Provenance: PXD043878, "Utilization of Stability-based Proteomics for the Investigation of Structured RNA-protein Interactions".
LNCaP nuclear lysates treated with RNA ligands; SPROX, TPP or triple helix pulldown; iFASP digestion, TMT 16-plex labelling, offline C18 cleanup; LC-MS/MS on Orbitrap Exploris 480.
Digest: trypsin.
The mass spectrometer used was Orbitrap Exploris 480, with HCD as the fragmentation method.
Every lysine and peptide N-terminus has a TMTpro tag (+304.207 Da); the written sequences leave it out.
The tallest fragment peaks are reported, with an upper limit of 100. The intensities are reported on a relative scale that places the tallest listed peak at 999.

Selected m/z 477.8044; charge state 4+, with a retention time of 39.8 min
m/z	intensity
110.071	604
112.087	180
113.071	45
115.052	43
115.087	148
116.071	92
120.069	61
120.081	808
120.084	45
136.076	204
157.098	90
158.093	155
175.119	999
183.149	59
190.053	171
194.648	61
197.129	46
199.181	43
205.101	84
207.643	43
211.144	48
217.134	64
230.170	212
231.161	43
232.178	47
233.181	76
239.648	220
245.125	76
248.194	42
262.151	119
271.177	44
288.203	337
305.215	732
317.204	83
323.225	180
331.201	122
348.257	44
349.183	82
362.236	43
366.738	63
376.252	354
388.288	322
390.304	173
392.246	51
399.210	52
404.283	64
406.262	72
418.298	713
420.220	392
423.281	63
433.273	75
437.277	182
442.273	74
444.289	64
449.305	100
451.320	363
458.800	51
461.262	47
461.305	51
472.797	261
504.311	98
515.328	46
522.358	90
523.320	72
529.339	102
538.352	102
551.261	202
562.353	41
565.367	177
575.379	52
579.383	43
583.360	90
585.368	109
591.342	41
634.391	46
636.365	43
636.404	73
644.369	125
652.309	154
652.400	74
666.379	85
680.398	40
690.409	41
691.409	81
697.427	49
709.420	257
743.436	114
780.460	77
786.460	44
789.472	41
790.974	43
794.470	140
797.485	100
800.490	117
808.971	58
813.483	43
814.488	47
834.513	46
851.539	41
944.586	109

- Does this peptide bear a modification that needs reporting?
  Nope.

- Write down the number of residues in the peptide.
  It has 11 residues.

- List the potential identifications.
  {"RAEVLALPFKR": "99%"}

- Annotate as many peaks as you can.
  imm(R-NH3) (112.087); imm(F) (120.081); y(1)-NH3 (158.093); y(1) (175.119); b(1)^2 (231.161); intact tag (305.215); b(3)^2 (331.201); b(5)^2 (437.277); b(6)^2 (472.797); b(2)-NH3 (515.328); b(7)^2 (529.339); b(3)-NH3 (644.369); b(4)-NH3 (743.436); y(4)-NH3 (834.513); y(4) (851.539); b(6) (944.586)

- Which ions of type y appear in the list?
  y1 and y4.